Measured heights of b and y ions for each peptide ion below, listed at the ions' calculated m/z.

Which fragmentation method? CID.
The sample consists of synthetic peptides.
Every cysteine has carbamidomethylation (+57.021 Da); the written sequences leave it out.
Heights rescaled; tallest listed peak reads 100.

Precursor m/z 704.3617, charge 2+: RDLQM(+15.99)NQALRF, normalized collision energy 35
272.135,"65" b2
317.687,"1" y5(2+)
322.187,"12" y2
330.660,"1" b5(2+)
385.219,"12" b3
387.682,"2" b6(2+)
435.271,"11" y3
448.226,"1" y7(2+)
451.711,"11" b7(2+)
487.230,"16" b8(2+)
506.309,"15" y4
512.256,"2" y8(2+)
513.278,"29" b4
543.772,"2" b9(2+)
621.822,"100" b10(2+)
626.311,"2" y10(2+)
634.367,"16" y5
660.313,"11" b5
748.410,"22" y6
774.356,"13" b6
895.445,"6" y7
902.415,"16" b7
973.452,"28" b8
1023.504,"17" y8
1086.536,"28" b9
1136.588,"42" y9
1242.637,"1" b10
1251.615,"14" y10

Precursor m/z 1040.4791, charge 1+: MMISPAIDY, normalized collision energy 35
297.108,"1" y2
376.172,"1" b3
410.192,"2" y3
463.204,"3" b4
481.229,"1" y4
560.257,"5" b5
578.282,"100" y5
631.294,"29" b6
665.314,"41" y6
744.378,"65" b7
778.398,"7" y7
859.405,"39" b8
909.439,"4" y8

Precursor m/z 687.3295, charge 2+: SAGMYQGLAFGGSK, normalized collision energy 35
216.098,"3" b3
234.145,"1" y2
291.166,"1" y3
340.192,"1" y7(2+)
347.138,"3" b4
348.188,"8" y4
495.256,"12" y5
510.202,"6" b5
514.264,"6" y10(2+)
566.293,"100" y6
579.784,"4" y11(2+)
608.295,"13" y12(2+)
638.260,"12" b6
643.814,"4" y13(2+)
679.377,"23" y7
695.282,"1" b7
736.399,"36" y8
808.366,"6" b8
864.457,"22" y9
879.403,"7" b9
1026.471,"6" b10
1027.521,"32" y10
1083.493,"1" b11
1140.514,"2" b12
1158.561,"3" y11
1215.583,"4" y12
1227.546,"4" b13
1286.620,"1" y13

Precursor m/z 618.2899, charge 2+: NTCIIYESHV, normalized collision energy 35
216.098,"11" b2
255.145,"5" y2
342.177,"14" y3
374.187,"1" y6(2+)
376.129,"20" b3
471.220,"34" y4
489.213,"34" b4
510.745,"19" y8(2+)
559.750,"35" b9(2+)
561.268,"25" y9(2+)
602.297,"43" b5
634.283,"92" y5
747.367,"100" y6
765.360,"19" b6
860.451,"50" y7
894.403,"9" b7
981.435,"4" b8
1020.482,"81" y8
1118.494,"1" b9
1121.530,"1" y9

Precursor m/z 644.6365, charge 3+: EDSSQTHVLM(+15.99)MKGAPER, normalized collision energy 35
201.111,"3" y3(2+)
236.629,"1" y4(2+)
245.077,"3" b2
265.140,"1" y5(2+)
304.162,"1" y2
329.188,"3" y6(2+)
332.109,"2" b3
393.157,"2" b7(2+)
394.708,"5" y7(2+)
401.214,"12" y3
419.141,"2" b4
468.225,"16" y8(2+)
472.251,"8" y4
499.233,"7" b9(2+)
524.768,"18" y9(2+)
529.273,"100" y5
547.199,"3" b5
572.751,"5" b10(2+)
574.302,"18" y10(2+)
642.831,"2" y11(2+)
648.247,"1" b6
657.368,"7" y6
693.355,"48" y12(2+)
702.318,"8" b12(2+)
730.829,"1" b13(2+)
757.384,"25" y13(2+)
766.348,"4" b14(2+)
785.306,"3" b7
788.408,"8" y7
800.900,"19" y14(2+)
814.874,"2" b15(2+)
844.416,"26" y15(2+)
879.395,"9" b16(2+)
884.374,"8" b8
901.930,"5" y16(2+)
935.444,"2" y8
997.458,"5" b9
1048.528,"4" y9
1144.494,"5" b10
1147.596,"2" y10
1275.534,"6" b11
1284.655,"1" y11
1385.703,"1" y12

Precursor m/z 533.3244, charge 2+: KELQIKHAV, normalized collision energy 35
189.123,"4" y2
250.147,"1" b4(2+)
258.145,"3" b2
284.184,"1" y5(2+)
326.182,"29" y3
348.214,"1" y6(2+)
371.229,"8" b3
404.756,"2" y7(2+)
439.266,"9" b7(2+)
454.277,"15" y4
469.277,"15" y8(2+)
474.785,"100" b8(2+)
499.287,"3" b4
567.361,"10" y5
612.372,"17" b5
695.420,"5" y6
740.466,"33" b6
808.504,"19" y7
877.525,"3" b7
937.547,"14" y8
948.562,"1" b8

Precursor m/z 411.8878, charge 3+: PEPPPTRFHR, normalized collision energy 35
175.119,"14" y1
227.103,"100" b2
308.177,"1" y4(2+)
324.155,"3" b3
358.701,"2" y5(2+)
388.208,"2" b7(2+)
407.228,"2" y6(2+)
421.208,"1" b4
455.754,"22" y7(2+)
461.743,"3" b8(2+)
518.261,"1" b5
530.272,"14" b9(2+)
568.802,"28" y9(2+)
615.347,"1" y4
619.309,"1" b6
716.395,"1" y5
775.410,"1" b7
813.448,"1" y6
922.478,"1" b8
1059.537,"1" b9

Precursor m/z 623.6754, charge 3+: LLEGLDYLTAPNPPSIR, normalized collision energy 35
175.119,"1" y1
188.121,"1" y3(2+)
227.175,"6" b2
285.174,"10" y5(2+)
288.203,"1" y2
342.195,"3" y6(2+)
356.218,"4" b3
375.235,"2" y3
390.722,"70" y7(2+)
413.239,"6" b4
426.240,"16" y8(2+)
472.288,"8" y4
476.764,"7" y9(2+)
526.324,"8" b5
533.306,"27" y10(2+)
569.341,"46" y5
614.838,"23" y11(2+)
641.350,"7" b6
683.383,"6" y6
757.404,"8" y14(2+)
780.436,"55" y7
804.414,"19" b7
821.925,"100" y15(2+)
851.473,"7" y8
878.467,"7" y16(2+)
917.498,"9" b8
952.521,"3" y9
1018.546,"7" b9
1065.605,"1" y10
1089.583,"24" b10
1228.668,"1" y11
1300.678,"2" b12
1456.779,"1" y13

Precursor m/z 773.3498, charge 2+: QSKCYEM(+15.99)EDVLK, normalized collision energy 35
216.098,"1" b2
260.197,"15" y2
344.193,"5" b3
359.265,"47" y3
440.210,"3" y7(2+)
472.186,"3" b7(2+)
474.292,"26" y4
504.223,"6" b4
521.742,"4" y8(2+)
536.707,"3" b8(2+)
594.221,"3" b9(2+)
601.757,"10" y9(2+)
603.335,"20" y5
643.755,"9" b10(2+)
665.805,"100" y10(2+)
667.287,"13" b5
700.297,"29" b11(2+)
709.321,"63" y11(2+)
750.370,"61" y6
796.329,"10" b6
879.413,"28" y7
943.365,"5" b7
1042.476,"45" y8
1072.407,"12" b8
1187.434,"18" b9
1202.507,"62" y9
1286.503,"10" b10
1330.602,"10" y10
1399.587,"9" b11
1417.634,"5" y11

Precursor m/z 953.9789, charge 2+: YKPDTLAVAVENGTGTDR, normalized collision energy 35
290.146,"1" y2
292.166,"5" b2
389.218,"1" b3
391.194,"1" y3
448.215,"6" y4
480.263,"4" b9(2+)
504.245,"4" b4
510.241,"1" y10(2+)
549.263,"3" y5
605.293,"2" b5
606.284,"12" y6
651.340,"1" b12(2+)
651.836,"1" y13(2+)
702.360,"2" y14(2+)
718.377,"11" b6
720.327,"30" y7
789.414,"14" b7
808.400,"52" y16(2+)
809.410,"4" b16(2+)
849.370,"47" y8
872.447,"6" y17(2+)
888.483,"40" b8
948.438,"12" y9
959.520,"2" b9
1019.475,"100" y10
1058.588,"19" b10
1118.544,"47" y11
1187.631,"14" b11
1189.581,"50" y12
1301.674,"5" b12
1302.665,"19" y13
1358.695,"2" b13
1403.713,"18" y14
1459.743,"3" b14
1516.764,"1" b15
1518.740,"4" y15
1615.792,"78" y16
1617.812,"3" b16
1732.839,"6" b17

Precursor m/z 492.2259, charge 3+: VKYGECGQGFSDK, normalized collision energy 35
147.113,"1" y1
175.090,"1" y3(2+)
228.171,"24" b2
248.624,"1" y4(2+)
262.140,"3" y2
277.134,"1" y5(2+)
289.153,"1" b5(2+)
341.164,"2" y6(2+)
349.172,"11" y3
369.168,"9" b6(2+)
369.674,"9" y7(2+)
391.234,"3" b3
397.679,"3" b7(2+)
448.255,"7" b4
449.690,"13" y8(2+)
461.708,"16" b8(2+)
496.240,"1" y4
514.211,"3" y9(2+)
542.722,"5" y10(2+)
553.262,"59" y5
563.753,"1" b10(2+)
577.298,"6" b5
607.269,"2" b11(2+)
624.253,"100" y11(2+)
664.782,"5" b12(2+)
681.320,"7" y6
688.301,"26" y12(2+)
737.329,"4" b6
738.342,"13" y7
794.350,"10" b7
898.372,"2" y8
922.409,"1" b8
979.430,"1" b9
1027.415,"1" y9
1084.436,"1" y10
1126.499,"1" b10
1247.500,"1" y11